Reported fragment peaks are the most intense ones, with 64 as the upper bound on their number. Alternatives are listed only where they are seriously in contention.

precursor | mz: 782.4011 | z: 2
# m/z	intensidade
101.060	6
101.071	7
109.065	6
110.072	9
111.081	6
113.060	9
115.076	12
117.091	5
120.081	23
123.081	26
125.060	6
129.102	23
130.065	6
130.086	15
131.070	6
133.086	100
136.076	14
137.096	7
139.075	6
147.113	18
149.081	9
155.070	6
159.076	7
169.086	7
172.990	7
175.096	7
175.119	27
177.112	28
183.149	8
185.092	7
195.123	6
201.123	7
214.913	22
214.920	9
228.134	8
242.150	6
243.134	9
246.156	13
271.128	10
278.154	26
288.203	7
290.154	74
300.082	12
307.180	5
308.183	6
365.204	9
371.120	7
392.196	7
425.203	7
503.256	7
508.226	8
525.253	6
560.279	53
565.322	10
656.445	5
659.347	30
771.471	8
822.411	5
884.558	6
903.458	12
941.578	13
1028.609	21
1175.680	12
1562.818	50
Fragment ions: F immonium 120.081, y(1) 175.119, y(2) 288.203, b(3)-H2O 300.082, b(4)-H2O 371.120, y(6) 656.445, y(7) 771.471, y(8) 884.558, y(9) 941.578, y(10) 1028.609, y(11) 1175.680
Rank 1: DDSAFSGIDLAALIR
Assignment confidence: 99%
Modifications: none
Calculated monoisotopic mass: 1562.7940 Da
Error: -4.1 ppm
Explained intensity: 15%
Cleavages seen: 8 of 14
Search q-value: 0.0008
Precursor neutral mass: 1562.788 Da

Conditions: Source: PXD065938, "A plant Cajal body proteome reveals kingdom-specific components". Material from Nicotiana benthamiana was analysed. The sample: material: leaf; extract: streptavidin-enriched biotinylated proteins; treatment: biotin labelling; method: Q Exactive HF, top7; pooled peak list. Protein digestion was performed with trypsin. Multiply charged fragments may be listed at their singly charged m/z, since the data were charge-deconvoluted.